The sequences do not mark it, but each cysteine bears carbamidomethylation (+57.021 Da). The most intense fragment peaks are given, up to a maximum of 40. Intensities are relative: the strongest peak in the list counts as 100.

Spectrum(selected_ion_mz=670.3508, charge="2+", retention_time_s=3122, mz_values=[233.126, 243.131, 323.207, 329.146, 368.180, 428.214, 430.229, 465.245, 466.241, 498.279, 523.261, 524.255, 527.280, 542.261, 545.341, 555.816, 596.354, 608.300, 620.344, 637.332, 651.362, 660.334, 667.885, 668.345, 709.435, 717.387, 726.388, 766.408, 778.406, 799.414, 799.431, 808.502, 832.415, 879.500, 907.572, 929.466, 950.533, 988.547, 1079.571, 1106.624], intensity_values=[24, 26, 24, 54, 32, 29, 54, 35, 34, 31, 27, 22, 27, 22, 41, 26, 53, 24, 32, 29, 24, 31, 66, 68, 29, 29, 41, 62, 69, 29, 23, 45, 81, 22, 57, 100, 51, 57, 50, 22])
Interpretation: M[+15.9949]LEALDYSLIR (prob. 0.90)
Mods: oxidation on M1
Monoisotopic mass: 1338.6853 Da
Precursor mass error: +1.3 ppm
Cleavages seen: 4 of 10
Order taken from the database: M1-L2, D6-R11
Assignments:
m/z 766.408: y6
m/z 879.500: y7
m/z 950.533: y8
m/z 1079.571: y9

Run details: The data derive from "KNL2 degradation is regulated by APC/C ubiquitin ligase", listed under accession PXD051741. Source species: Arabidopsis thaliana. The sample: extract: IgG bead affinity purification, in-gel tryptic digest. Digestion: trypsin. Data acquired on maXis.